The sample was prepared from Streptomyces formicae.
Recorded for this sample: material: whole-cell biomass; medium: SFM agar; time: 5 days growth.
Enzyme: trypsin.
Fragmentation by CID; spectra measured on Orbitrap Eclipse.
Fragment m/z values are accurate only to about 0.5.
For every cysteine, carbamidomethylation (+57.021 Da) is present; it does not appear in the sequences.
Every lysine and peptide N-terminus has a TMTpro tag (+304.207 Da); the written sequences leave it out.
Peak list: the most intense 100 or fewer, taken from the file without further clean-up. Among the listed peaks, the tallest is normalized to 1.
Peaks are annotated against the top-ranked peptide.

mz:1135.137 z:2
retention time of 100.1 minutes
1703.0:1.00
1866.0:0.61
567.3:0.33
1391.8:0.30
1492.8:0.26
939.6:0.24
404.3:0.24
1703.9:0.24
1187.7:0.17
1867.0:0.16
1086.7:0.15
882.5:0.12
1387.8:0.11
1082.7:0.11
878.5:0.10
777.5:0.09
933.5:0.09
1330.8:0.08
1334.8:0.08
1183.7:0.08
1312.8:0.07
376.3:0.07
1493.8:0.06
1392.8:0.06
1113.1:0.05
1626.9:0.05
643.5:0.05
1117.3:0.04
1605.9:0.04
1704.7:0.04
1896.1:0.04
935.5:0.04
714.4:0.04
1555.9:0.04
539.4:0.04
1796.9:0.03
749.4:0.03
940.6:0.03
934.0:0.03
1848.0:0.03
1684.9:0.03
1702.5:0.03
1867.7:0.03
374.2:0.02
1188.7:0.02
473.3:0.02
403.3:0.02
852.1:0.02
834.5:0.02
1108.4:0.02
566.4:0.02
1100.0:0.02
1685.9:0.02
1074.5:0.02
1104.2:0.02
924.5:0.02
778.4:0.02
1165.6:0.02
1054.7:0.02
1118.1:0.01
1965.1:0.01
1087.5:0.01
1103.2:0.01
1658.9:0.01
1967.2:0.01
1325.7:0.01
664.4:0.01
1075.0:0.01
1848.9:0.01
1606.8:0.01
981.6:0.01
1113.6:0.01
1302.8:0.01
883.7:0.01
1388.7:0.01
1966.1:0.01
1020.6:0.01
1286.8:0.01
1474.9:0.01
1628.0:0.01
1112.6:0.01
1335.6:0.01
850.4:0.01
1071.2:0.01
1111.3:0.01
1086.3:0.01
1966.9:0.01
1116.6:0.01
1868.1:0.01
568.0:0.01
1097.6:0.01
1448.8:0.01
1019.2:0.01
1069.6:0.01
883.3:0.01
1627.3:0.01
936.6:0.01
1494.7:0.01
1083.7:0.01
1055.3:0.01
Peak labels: [(374.2, "y3 +AQR"), (473.3, "y4 +V"), (643.5, "y6 +GL"), (714.4, "y7 +A"), (882.5, "y9 +PA"), (939.6, "y10 +G"), (1086.7, "y11 +F"), (1187.7, "y12 +T"), (1334.8, "y13 +F"), (1391.8, "y14 +G"), (1492.8, "y15 +T"), (1605.9, "y16 +L"), (1703.0, "y17 +P"), (852.1, "y17 2+"), (1866.0, "y18 +Y"), (933.5, "y18 2+"), (404.3, "b1 +V"), (567.3, "b2 +Y"), (777.5, "b4 +PL"), (878.5, "b5 +T"), (935.5, "b6 +G"), (1082.7, "b7 +F"), (1183.7, "b8 +T"), (1330.8, "b9 +F"), (1387.8, "b10 +G"), (1555.9, "b12 +PA"), (1626.9, "b13 +A"), (1796.9, "b15 +GL"), (1896.1, "b16 +V"), (1684.9, "y17-H2O"), (1848.0, "y18-H2O"), (1312.8, "b9-H2O"), (376.3, "a1"), (539.4, "a2"), (749.4, "a4"), (778.4, "b4 M+1"), (936.6, "b6 M+1"), (940.6, "y10 M+1"), (1083.7, "b7 M+1"), (1087.5, "y11 M+1"), (1188.7, "y12 M+1"), (1335.6, "y13 M+1"), (1388.7, "b10 M+1"), (1392.8, "y14 M+1"), (1493.8, "y15 M+1"), (1606.8, "y16 M+1"), (1685.9, "y17-H2O M+1"), (1703.9, "y17 M+1"), (1848.9, "y18-H2O M+1"), (1867.0, "y18 M+1")]
Likeliest peptide: VYPLTGFTFGPAAGLVAQR
Estimated probability: 0.99
Modified residues: only the fixed ones
Matched intensity: 88%
Bond coverage: 14 of 18
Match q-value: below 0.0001
Source protein: Phenylalanine-4-hydroxylase (KY5_0293, A0A291Q0Q3)
Neutral mass: 2268.259 Da
Residues the ladder does not order: P11-A12, G14-L15, A17-R19